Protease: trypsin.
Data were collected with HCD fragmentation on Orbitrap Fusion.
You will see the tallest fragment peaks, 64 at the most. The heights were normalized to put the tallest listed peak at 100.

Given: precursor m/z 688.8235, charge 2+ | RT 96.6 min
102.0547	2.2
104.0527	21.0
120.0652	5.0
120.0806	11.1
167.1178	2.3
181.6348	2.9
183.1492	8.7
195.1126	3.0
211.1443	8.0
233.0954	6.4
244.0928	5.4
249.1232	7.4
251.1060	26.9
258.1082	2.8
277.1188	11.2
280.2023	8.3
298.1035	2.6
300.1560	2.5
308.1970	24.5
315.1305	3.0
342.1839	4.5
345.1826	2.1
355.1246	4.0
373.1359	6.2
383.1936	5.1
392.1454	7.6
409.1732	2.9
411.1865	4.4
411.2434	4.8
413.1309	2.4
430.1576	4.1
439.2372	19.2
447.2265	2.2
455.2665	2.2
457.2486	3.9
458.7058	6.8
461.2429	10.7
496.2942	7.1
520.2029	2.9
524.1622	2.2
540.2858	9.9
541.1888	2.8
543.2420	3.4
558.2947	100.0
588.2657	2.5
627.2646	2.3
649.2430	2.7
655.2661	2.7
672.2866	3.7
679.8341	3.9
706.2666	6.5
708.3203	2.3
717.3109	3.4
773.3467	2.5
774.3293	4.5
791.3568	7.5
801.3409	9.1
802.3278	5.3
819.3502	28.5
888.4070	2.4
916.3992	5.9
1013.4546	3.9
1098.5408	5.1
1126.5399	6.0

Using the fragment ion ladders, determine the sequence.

Precursor m/z 688.8235, charge 2+, neutral mass 1375.632 Da.

y series, read from the C-terminus, beginning at water plus a proton (19.018):
y1 120.0652: +101.0474 = T
y2 251.1060: +131.0408 = M
y4 461.2429: +210.1369 = perhaps L/I + P (order unknown)
y5 558.2947: +97.0518 = P
Difference between MH+ and the last y ion: 818.35 = an unresolved gap

b series, read from the N-terminus, starting from a proton (1.007):
b2 277.1188: +276.1115 = perhaps E + F (order unknown)
b3 392.1454: +115.0266 = D
b4 520.2029: +128.0575 = Q
b5 649.2430: +129.0401 = E
b6 706.2666: +57.0236 = G
b7 819.3502: +113.0836 = L/I
b8 916.3992: +97.0490 = P
b9 1013.4546: +97.0554 = P
b10 1126.5399: +113.0853 = L/I
Step from the final b ion to the whole peptide (MH+ - H2O): 232.09 = perhaps M + T (order unknown)

Together the steps give [276.1115 Da]DQEGLPPLMT, with each open stretch written as its mass. L = Leu or Ile.

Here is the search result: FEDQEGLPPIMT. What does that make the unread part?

- FE: calculated 276.111, observed 276.1115
Whole peptide: calculated 1375.633 Da, measured 1375.632.

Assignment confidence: near certain, 99%
What each peak is: 558.2947 is y5; 819.3502 is b7; 251.1060 is y2; 308.1970 is internal-LPP; 104.0527 is M immonium; 439.2372 is internal-PPIM; 277.1188 is b2; 120.0806 is F immonium; 461.2429 is y4; 540.2858 is y5-H2O; 801.3409 is b7-H2O; 183.1492 is internal-LP-CO; 211.1443 is internal-LP; 392.1454 is b3; 791.3568 is a7; 249.1232 is a2; 706.2666 is b6; 233.0954 is y2-H2O; 373.1359 is internal-EDQ; 1126.5399 is b10; 916.3992 is b8; 244.0928 is internal-DQ; 802.3278 is b7-NH3; 1098.5408 is a10; 120.0652 is y1; 342.1839 is internal-PIM; 430.1576 is internal-DQEG; 355.1246 is internal-EDQ-H2O; 1013.4546 is b9; 195.1126 is internal-PP; 315.1305 is internal-QEG; 520.2029 is b4; 258.1082 is internal-QE; 649.2430 is b5; 300.1560 is internal-EGL; 888.4070 is a8; 167.1178 is internal-PP-CO; 102.0547 is y1-H2O